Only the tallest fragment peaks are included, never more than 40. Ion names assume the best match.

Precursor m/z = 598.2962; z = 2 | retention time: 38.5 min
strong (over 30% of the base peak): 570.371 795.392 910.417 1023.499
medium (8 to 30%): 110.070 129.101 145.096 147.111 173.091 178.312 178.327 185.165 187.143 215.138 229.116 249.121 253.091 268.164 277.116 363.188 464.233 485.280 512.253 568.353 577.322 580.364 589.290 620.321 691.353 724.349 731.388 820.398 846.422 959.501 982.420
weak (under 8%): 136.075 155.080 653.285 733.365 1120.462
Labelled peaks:
147.11  y1 +K
363.19  y3 +SE
464.23  y4 +T
577.32  y5 +L
724.35  y6 +M[Oxidation]
795.39  y7 +A
910.42  y8 +D
1023.50  y9 +L
512.25  y9 2+
173.09  b2 +AT
129.10  y1-H2O
731.39  y7-CH4SO
846.42  y8-CH4SO
959.50  y9-CH4SO
155.08  b2-H2O
268.16  b3-H2O
145.10  a2
589.29  prec-H2O 2+
187.14  TL-CO internal
215.14  TL internal
229.12  LD internal
Proposed sequence: ATLDAM[Oxidation]LTSEK - almost certain, 99%
Theoretical neutral mass: 1194.5802 Da; Mass error: -2.0 ppm; Matched intensity: 59%; Backbone bonds with an ion: 8 of 10; Precursor neutral mass: 1194.578 Da

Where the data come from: Organisms in this study: Yarrowia lipolytica and Rhodotorula toruloides. Conditions of this sample: strain: IFO0880; material: cells; method: label-free data-dependent acquisition, Orbitrap Fusion Lumos. enzyme=trypsin. The experiment used HCD for fragmentation.